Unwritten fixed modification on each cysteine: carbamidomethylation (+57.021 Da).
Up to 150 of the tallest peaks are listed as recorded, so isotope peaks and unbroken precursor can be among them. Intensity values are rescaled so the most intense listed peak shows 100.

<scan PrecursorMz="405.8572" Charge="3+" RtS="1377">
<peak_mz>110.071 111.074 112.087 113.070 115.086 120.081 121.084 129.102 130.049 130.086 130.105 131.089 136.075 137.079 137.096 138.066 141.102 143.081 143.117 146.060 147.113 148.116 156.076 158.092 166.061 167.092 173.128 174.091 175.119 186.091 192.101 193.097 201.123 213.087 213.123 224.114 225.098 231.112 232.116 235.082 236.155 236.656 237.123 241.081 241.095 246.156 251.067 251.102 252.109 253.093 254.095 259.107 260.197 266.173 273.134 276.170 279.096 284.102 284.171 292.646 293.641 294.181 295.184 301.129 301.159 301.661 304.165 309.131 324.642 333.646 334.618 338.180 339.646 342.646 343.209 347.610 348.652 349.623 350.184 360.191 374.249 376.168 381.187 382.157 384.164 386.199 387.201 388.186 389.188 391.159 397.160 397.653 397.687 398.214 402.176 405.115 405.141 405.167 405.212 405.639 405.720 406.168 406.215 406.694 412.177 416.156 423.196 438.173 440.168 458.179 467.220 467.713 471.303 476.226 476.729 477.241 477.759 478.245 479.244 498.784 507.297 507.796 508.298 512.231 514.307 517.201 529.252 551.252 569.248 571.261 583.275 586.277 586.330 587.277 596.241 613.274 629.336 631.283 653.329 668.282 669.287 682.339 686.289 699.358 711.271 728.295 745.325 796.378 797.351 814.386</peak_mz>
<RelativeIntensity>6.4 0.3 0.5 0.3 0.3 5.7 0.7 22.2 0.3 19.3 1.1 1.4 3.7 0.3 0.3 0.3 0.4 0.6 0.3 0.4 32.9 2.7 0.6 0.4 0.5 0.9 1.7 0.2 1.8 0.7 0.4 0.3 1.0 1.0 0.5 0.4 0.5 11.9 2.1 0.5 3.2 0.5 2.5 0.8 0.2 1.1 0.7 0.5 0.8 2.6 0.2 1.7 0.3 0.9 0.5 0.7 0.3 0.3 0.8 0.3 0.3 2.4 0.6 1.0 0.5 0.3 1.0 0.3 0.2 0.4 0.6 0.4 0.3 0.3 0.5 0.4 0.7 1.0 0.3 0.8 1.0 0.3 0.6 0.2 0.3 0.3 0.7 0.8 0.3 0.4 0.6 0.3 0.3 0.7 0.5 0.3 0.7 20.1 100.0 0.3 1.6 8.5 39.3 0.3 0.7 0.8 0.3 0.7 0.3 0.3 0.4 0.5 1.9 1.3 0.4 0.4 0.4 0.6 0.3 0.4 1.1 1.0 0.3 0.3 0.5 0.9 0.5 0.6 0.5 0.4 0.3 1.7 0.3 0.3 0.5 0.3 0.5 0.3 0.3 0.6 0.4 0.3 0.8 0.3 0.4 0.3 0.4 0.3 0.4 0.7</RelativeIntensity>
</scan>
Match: TYHDIGMNHK 99%
PTMs: none; Monoisotopic mass: 1214.5502 Da; Error: -0.4 ppm; Share of listed intensity explained: 32%; Protein match: Protein NDRG1 (NDRG1, Q3SYX0); Species: Bos taurus; Precursor neutral mass: 1214.550 Da; Peptide ends: one end was not made by the enzyme; Order taken from the database: T1-Y2
Peak identities:
y1: 147.113
y2: 284.171
y3: 398.214
y4: 529.252
y5: 586.277
y5++: 293.641
y6: 699.358
y6++: 350.184
y7: 814.386
y8++: 476.226
b3: 402.176
b4: 517.201
b4++: 259.107
y1-H2O: 129.102
y1-NH3: 130.086
y3-NH3: 381.187
y4-NH3: 512.231
y5-NH3: 569.248
y6-NH3: 682.339
y7-H2O: 796.378
y8-H2O++: 467.220
y8-NH3++: 467.713
b3-H2O: 384.164
a2: 237.123
internal NH-CO: 224.114
internal HD-CO: 225.098
internal NH: 252.109
internal HD: 253.093
internal YH-CO: 273.134
internal YH: 301.129
internal YHD: 416.156
internal HDIG: 423.196
internal GMNH: 440.168
imm(H): 110.071
imm(Y): 136.075
imm(H) M+1: 111.074
y1-H2O M+1: 130.105
y1-NH3 M+1: 131.089
imm(Y) M+1: 137.079
y1 M+1: 148.116
internal HD M+1: 254.095
y8++ M+1: 476.729
y5 M+1: 587.277

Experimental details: Sample from Bos taurus. Sample details: material: rod outer segment membranes. The digesting enzyme was trypsin. The peptide ions were fragmented by HCD; the mass spectrometer was Orbitrap Exploris 480.